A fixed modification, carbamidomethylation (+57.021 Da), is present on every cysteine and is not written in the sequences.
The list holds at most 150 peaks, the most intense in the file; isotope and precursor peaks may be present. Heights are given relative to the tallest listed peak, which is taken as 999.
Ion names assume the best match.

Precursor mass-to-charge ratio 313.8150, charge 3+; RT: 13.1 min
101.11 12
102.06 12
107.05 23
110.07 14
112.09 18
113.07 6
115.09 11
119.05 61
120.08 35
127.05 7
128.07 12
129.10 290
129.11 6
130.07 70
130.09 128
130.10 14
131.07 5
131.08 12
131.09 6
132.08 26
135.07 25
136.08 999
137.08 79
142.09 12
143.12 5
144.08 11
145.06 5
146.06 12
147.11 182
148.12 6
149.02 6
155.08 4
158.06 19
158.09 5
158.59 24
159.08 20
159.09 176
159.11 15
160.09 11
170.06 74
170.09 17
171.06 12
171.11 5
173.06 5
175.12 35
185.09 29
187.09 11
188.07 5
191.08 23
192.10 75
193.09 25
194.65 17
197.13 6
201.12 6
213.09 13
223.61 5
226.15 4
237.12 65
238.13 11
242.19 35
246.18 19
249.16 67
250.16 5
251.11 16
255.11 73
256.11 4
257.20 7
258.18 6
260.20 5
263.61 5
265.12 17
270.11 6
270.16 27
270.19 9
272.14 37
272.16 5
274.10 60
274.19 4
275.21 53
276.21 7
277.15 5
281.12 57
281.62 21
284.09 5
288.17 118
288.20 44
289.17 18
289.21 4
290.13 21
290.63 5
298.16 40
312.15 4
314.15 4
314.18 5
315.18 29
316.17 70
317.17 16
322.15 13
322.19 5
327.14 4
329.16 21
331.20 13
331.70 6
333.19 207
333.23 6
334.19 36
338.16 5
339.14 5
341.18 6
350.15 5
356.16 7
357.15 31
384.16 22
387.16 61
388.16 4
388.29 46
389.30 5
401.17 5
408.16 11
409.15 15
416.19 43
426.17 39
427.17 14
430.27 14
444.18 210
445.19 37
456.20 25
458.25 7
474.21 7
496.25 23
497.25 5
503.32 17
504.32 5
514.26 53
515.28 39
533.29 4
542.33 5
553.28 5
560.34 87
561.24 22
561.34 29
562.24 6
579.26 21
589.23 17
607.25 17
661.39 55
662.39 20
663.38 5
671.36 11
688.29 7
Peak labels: 147.11 (y1 +K), 333.19 (y2 +W), 496.25 (y3 +Y), 553.28 (y4 +G), 272.14 (b2 +DR), 387.16 (b3 +D), 444.18 (b4 +G), 607.25 (b5 +Y), 129.10 (y1-H2O), 130.09 (y1-NH3), 315.18 (y2-H2O), 316.17 (y2-NH3), 158.59 (y2-NH3++), 255.11 (b2-NH3), 426.17 (b4-H2O), 589.23 (b5-H2O), 416.19 (a4), 145.06 (internal-DG-CO), 173.06 (internal-DG), 322.15 (internal-YW-CO), 329.16 (internal-RDG), 350.15 (internal-YW), 101.11 (imm. K), 112.09 (imm. R-NH3), 129.11 (imm. R), 136.08 (imm. Y), 159.09 (imm. W), 137.08 (imm. Y isotope), 148.12 (y1 isotope), 160.09 (imm. W isotope), 256.11 (b2-NH3 isotope), 317.17 (y2-NH3 isotope), 334.19 (y2 isotope), 388.16 (b3 isotope), 445.19 (b4 isotope), 497.25 (y3 isotope)
Putative peptide: DRDGYWK, 99%
Calculated monoisotopic mass: 938.4246 Da; Precursor mass error: -1.6 ppm; Explained intensity: 57%; Bond coverage: 5 of 6; Measured neutral mass: 938.423 Da; Order not fixed by the main ion series: D1-R2

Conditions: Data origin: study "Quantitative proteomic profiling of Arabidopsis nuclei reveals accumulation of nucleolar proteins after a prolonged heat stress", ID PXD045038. Material from Arabidopsis thaliana was analysed. Recorded for this sample: strain: Col-0; material: seedling nuclei; time: 15-day-old seedlings; medium: MS medium with 1% sucrose; extract: nuclear protein extract. The protease here was trypsin. Instrument | Q Exactive Plus.